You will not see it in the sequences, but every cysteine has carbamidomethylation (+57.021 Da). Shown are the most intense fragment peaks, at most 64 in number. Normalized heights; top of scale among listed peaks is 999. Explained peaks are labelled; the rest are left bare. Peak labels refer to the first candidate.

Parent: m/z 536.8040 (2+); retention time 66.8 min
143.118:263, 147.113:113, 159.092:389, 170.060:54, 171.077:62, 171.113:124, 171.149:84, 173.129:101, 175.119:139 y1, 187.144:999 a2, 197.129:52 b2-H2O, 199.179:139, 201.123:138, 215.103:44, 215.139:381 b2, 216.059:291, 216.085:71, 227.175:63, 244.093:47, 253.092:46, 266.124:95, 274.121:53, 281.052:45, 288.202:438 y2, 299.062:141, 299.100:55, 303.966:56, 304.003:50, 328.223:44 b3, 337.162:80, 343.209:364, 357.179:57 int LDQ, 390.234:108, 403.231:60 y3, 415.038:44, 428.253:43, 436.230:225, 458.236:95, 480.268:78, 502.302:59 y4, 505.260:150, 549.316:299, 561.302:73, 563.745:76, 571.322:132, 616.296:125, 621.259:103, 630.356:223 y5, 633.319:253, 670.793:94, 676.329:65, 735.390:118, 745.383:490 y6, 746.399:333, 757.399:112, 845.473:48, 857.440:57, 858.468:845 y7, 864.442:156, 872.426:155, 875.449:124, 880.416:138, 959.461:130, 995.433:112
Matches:
1. TLLDQVDIR (high, 99%)
Chemical formula: C46H81N13O16
Intensity explained: 37%
Protein's organism: Bos taurus
Observed mass: 1071.593 Da
Order not fixed by the main ion series: T1-L2
Probable co-eluting peptide: HQAVLWEIQDATAK, charge 3, m/z 537.28; its peaks: 147.11 y1 | 266.12 b2 | 337.16 b3 | 390.23 y4 | 436.23 b4 | 505.26 y5 | 549.32 b5 | 633.32 y6 | 735.39 b6 | 746.40 y7 | 875.45 y8

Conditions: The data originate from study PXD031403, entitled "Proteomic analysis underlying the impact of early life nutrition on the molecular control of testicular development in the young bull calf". The sample analysed here came from Bos taurus. Digested with trypsin. The spectra come from Q Exactive, and fragmentation was by HCD.